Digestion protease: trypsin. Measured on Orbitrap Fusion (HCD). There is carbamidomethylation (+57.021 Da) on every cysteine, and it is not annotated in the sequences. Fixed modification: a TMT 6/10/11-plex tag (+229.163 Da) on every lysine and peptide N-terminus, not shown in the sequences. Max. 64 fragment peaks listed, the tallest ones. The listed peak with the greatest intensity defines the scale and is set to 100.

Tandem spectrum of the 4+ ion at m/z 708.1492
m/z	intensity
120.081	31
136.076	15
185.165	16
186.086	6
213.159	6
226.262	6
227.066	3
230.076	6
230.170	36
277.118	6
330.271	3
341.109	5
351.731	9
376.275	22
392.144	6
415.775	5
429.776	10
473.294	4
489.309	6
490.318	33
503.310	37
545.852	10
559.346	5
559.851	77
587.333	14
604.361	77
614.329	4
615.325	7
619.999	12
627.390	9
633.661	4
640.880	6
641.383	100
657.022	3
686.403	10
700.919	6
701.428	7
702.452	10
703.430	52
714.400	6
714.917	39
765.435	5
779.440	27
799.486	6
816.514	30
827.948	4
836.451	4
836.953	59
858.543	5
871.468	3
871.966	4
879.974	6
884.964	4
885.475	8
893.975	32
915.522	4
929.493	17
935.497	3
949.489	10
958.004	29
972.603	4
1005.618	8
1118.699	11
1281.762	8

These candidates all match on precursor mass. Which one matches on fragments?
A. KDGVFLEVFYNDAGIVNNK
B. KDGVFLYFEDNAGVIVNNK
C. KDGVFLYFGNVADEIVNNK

KDGVFLYFEDNAGVIVNNK, candidate B.

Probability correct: 0.99
Peak identities:
| m/z | ion |
|---|---|
| 120.08 | Imm-F |
| 136.08 | Imm-Y |
| 185.17 | int. VI-CO |
| 186.09 | int. NA |
| 213.16 | int. VI |
| 230.08 | int. DN |
| 230.17 | intact tag |
| 277.12 | int. FE |
| 351.73 | b2 2+ |
| 376.28 | y1 |
| 392.14 | int. FED |
| 429.78 | b4 2+ |
| 473.29 | y2-NH3 |
| 490.32 | y2 |
| 503.31 | b5 2+ |
| 559.85 | b6 2+ |
| 587.33 | y3-NH3 |
| 604.36 | y3 |
| 641.38 | b7 2+ |
| 686.40 | y4-NH3 |
| 702.45 | b2 |
| 703.43 | y4 |
| 714.92 | b8 2+ |
| 779.44 | b9 2+ |
| 799.49 | y5-NH3 |
| 816.51 | y5 |
| 827.95 | b10-H2O 2+ |
| 836.95 | b10 2+ |
| 858.54 | b4 |
| 884.96 | b11-H2O 2+ |
| 893.98 | b11 2+ |
| 929.49 | b12 2+ |
| 949.49 | b13-NH3 2+ |
| 958.00 | b13 2+ |
| 972.60 | y7 |
| 1005.62 | b5 |
| 1118.70 | b6 |
| 1281.76 | b7 |